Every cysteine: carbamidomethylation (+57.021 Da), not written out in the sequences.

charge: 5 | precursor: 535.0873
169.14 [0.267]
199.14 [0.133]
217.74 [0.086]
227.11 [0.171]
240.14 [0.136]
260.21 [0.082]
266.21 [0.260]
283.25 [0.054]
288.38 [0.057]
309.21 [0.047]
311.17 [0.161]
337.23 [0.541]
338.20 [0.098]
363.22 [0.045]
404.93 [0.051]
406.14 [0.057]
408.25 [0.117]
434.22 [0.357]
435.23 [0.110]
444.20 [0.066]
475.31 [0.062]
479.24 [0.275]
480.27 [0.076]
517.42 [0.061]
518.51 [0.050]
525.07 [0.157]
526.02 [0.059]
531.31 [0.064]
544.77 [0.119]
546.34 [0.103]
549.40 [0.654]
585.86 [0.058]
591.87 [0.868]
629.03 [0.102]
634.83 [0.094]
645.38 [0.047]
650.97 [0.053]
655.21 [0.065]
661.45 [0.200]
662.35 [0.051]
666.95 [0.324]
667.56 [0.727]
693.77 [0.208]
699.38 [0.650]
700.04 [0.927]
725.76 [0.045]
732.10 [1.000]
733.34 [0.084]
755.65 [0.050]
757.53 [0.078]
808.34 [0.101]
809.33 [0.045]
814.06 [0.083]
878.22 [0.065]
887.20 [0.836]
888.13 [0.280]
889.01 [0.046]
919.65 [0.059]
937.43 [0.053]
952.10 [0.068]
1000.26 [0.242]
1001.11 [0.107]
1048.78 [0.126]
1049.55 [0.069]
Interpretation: AAPAPAPPPEPERPKEVEFDASKIK - 99%
Modified residues: none
Matched intensity: 50%
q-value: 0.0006
Neutral mass: 2670.400 Da
Residues whose order the peaks leave open: A1-P3, P11-V17, S22-K23, I24-K25
Annotation: 260.21 = y2, 475.31 = y4, 546.34 = y5, 661.45 = y6, 808.34 = y7, 404.93 = y7²⁺, 937.43 = y8, 887.20 = y15²⁺, 591.87 = y15³⁺, 634.83 = y16³⁺, 1000.26 = y17²⁺, 666.95 = y17³⁺, 1048.78 = y18²⁺, 699.38 = y18³⁺, 732.10 = y19³⁺, 240.14 = b3, 311.17 = b4, 408.25 = b5, 479.24 = b6, 337.23 = b8²⁺, 645.38 = a8, 480.27 = b6 iso1, 662.35 = y6 iso1, 809.33 = y7 iso1

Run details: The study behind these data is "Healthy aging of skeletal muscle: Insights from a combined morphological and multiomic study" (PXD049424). Derived from Homo sapiens. Experimental condition: material: skeletal muscle biopsy; clinical group: healthy (no neuromuscular disorder); extract: whole tissue protein lysate, tryptic digest. The protein sample was treated with trypsin for digestion. Spectra were recorded on Orbitrap Fusion Lumos using HCD fragmentation. The fragment scans are low resolution (about ±0.5 m/z).